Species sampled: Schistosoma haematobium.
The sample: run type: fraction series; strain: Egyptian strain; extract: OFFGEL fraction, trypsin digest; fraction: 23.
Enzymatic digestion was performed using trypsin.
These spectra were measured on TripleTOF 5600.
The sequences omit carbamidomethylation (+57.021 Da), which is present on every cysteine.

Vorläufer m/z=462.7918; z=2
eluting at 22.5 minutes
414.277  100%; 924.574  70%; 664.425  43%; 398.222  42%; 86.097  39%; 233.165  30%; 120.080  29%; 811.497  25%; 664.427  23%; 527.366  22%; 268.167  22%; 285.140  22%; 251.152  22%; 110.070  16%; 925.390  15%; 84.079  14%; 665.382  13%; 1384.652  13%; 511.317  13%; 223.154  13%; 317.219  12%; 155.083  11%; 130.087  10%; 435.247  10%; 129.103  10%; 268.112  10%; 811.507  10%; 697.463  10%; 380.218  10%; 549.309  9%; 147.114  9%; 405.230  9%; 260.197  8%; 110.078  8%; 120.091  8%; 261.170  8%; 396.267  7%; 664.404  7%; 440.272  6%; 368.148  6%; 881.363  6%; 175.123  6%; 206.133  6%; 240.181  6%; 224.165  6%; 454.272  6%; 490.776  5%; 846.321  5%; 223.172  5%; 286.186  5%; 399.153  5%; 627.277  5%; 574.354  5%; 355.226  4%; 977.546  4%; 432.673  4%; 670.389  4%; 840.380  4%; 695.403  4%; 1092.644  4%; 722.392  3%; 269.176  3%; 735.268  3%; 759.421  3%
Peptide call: IFHIPGLK 99%
Modifications: none | Elemental formula: C46H73N11O9 | Monoisotopic mass: 923.5593 Da | Explained intensity: 68% | Bonds covered: 7 of 7 | Source protein: Uncharacterized protein (MS3_00002189, A0A095C2R7) | Residues: 619-626 | Order not shown by the fragments: none
Interpreted peaks: 84.079: imm(K-17), 86.097: imm(L/I), 110.070: imm(H), 120.080: imm(F), 129.103: y1-18, 130.087: y1-17, 147.114: y1, 155.083: PG internal, 223.154: HI-28 internal, 233.165: a2, 251.152: HI internal, 260.197: y2, 261.170: b2, 268.167: IPG internal, 285.140: FH internal, 317.219: y3, 380.218: b3-18, 396.267: y4-18, 398.222: b3, 405.230: HIPG internal, 414.277: y4, 454.272: parent-17(2+), 511.317: b4, 527.366: y5, 664.404: y6, 665.382: b6, 811.497: y7, 924.574: parent